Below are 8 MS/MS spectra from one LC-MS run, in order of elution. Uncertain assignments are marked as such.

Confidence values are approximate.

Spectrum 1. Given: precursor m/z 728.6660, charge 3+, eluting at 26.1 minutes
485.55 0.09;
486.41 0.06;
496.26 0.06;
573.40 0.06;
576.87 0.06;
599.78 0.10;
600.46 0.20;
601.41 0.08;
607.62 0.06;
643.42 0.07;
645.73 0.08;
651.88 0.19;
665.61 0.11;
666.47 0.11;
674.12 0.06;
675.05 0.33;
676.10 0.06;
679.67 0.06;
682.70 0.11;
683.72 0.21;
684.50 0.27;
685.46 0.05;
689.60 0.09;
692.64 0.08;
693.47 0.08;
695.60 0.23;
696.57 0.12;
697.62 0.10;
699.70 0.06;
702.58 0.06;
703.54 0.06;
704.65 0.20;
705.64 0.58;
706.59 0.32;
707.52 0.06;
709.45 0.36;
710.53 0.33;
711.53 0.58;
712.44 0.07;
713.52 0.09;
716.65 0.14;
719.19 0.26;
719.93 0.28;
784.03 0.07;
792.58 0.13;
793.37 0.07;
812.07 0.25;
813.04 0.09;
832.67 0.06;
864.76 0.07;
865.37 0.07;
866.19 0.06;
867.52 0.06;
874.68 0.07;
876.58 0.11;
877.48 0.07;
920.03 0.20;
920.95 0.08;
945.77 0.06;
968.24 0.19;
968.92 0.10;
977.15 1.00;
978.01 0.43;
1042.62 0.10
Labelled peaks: nothing assigned
Plausible peptides: unknown
Measured neutral mass: 2182.976 Da

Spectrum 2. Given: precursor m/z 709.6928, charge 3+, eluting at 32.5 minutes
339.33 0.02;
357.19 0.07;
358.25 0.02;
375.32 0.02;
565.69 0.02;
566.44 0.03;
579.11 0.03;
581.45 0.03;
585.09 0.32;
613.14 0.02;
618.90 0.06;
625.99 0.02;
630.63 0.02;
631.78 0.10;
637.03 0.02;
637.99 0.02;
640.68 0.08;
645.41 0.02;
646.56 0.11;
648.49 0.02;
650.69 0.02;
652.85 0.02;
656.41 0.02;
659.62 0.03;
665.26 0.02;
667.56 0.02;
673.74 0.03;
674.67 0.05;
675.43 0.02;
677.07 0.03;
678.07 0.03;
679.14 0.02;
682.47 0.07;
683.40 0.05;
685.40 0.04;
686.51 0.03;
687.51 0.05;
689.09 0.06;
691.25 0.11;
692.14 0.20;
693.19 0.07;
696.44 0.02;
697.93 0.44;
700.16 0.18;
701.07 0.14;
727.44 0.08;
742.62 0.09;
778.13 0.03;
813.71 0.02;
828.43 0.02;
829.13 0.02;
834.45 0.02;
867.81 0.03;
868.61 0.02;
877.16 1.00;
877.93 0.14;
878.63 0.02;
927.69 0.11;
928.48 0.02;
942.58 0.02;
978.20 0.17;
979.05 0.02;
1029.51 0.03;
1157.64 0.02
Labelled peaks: b4-H2O+ (357.19); b4-H2O+ M+1 (358.25); y17+++ (585.09); y19-H2O+++ (646.56); y13++ or b15-H2O++ (692.14); y6+ (727.44); y14++ (742.62); y15++ (778.13); y16++ (828.43); y17++ (877.16); y18++ (927.69); y19++ (978.20)
Plausible peptides:
* TATTPTATPTATPTSSPDRPR (0.98)
Formula: C88H147N27O34
Cleavages seen: 7 of 20
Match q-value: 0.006
Measured neutral mass: 2126.057 Da

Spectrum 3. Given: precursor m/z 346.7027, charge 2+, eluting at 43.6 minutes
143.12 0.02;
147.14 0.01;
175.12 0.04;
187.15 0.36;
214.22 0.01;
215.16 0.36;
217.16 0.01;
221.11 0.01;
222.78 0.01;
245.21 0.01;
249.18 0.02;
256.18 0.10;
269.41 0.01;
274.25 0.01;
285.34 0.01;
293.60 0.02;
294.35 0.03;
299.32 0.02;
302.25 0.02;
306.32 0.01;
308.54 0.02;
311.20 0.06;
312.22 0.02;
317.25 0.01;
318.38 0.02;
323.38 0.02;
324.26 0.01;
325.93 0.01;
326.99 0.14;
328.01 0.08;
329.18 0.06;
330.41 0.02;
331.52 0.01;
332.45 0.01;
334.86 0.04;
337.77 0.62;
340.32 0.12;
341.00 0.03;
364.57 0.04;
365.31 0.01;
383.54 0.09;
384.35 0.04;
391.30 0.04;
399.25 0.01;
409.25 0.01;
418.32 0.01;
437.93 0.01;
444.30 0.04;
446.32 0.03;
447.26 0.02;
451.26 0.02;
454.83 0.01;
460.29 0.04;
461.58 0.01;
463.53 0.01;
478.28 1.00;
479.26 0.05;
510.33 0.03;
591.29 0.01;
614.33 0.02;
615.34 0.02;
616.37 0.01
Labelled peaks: nothing assigned
Plausible peptides: unidentified
Measured neutral mass: 691.391 Da

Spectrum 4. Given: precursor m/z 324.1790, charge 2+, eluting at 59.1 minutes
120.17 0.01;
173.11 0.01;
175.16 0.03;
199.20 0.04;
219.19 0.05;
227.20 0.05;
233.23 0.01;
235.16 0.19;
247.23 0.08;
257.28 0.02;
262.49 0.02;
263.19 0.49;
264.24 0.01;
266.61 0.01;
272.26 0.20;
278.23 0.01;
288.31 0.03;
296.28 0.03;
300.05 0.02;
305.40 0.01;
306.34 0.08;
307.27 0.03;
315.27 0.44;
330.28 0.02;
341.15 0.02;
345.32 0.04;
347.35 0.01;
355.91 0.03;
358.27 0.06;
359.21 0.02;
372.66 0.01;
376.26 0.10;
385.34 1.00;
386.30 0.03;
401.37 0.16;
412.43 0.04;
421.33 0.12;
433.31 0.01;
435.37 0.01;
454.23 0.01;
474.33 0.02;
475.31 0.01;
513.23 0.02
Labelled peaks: nothing assigned
Plausible peptides: no peptide assigned
Measured neutral mass: 646.343 Da

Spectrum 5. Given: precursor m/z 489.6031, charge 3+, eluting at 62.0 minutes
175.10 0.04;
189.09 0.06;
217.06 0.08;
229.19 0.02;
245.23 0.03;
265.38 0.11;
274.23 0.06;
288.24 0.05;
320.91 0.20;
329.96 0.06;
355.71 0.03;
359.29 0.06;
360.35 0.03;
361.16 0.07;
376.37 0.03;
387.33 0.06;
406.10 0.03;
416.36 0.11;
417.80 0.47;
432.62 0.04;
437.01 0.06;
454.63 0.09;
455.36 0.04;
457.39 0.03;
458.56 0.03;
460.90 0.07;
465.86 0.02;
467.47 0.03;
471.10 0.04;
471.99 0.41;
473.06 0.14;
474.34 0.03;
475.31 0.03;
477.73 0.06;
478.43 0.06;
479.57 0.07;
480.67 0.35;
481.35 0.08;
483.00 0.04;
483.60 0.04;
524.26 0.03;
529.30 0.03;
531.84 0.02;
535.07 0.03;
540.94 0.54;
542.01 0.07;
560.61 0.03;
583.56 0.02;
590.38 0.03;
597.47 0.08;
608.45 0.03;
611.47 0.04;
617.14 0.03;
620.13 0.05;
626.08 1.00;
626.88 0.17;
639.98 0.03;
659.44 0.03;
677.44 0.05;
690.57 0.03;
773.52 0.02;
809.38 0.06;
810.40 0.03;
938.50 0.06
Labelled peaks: nothing assigned
Plausible peptides: not identified
Measured neutral mass: 1465.787 Da

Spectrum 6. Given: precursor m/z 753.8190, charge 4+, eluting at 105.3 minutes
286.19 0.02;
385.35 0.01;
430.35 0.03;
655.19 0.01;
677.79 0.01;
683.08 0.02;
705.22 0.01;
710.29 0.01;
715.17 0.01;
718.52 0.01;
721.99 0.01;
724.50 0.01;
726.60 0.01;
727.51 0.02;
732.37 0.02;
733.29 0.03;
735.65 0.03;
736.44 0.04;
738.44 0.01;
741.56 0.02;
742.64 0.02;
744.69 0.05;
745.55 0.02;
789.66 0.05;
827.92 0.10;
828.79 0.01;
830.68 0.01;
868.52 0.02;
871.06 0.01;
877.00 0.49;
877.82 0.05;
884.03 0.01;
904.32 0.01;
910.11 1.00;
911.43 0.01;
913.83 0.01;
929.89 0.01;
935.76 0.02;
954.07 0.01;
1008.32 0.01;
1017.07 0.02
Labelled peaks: nothing assigned
Plausible peptides: unassigned
Measured neutral mass: 3011.247 Da

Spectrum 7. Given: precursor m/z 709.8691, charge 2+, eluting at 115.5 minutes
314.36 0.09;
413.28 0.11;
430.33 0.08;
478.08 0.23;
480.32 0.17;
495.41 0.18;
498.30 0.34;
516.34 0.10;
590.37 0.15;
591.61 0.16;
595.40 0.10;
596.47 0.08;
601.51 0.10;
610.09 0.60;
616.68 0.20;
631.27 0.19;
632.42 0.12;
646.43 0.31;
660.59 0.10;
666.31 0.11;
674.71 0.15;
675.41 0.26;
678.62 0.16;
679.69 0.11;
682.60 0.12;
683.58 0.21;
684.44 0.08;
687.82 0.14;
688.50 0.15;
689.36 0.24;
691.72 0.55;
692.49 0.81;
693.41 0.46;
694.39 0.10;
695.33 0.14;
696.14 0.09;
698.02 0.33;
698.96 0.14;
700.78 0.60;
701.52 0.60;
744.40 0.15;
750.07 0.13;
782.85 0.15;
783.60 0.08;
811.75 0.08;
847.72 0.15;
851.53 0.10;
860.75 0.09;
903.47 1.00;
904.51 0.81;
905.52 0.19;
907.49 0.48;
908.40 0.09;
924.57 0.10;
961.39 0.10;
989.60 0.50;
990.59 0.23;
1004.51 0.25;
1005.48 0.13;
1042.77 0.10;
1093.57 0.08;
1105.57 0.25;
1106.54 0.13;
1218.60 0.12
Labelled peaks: nothing assigned
Plausible peptides: unknown
Measured neutral mass: 1417.724 Da

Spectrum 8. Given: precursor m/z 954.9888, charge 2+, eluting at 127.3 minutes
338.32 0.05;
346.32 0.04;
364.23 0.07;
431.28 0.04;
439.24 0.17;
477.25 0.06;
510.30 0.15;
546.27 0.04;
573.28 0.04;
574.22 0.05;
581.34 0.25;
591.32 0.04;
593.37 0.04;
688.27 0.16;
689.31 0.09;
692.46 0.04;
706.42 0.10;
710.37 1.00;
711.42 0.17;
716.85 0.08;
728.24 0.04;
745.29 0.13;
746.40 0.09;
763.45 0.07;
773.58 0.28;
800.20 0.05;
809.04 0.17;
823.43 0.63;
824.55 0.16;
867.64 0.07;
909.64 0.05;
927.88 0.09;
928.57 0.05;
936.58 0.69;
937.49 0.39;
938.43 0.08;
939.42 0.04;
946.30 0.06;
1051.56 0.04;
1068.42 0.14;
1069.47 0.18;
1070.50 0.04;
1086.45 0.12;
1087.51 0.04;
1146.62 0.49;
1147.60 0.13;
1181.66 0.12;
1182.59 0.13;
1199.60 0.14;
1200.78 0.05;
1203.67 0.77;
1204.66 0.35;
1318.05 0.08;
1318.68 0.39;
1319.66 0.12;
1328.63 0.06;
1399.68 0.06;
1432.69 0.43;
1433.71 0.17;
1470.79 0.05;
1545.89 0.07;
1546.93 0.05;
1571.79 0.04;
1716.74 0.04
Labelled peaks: nothing assigned
Plausible peptides: none found
Measured neutral mass: 1907.963 Da

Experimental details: This sample is of Magallana gigas origin. Experimental condition: material: gill mitochondria; extract: phosphoprotein-enriched mitochondrial proteins. Proteins were proteolysed with trypsin. Fragmented using CID. Fragment m/z values are accurate only to about 0.5.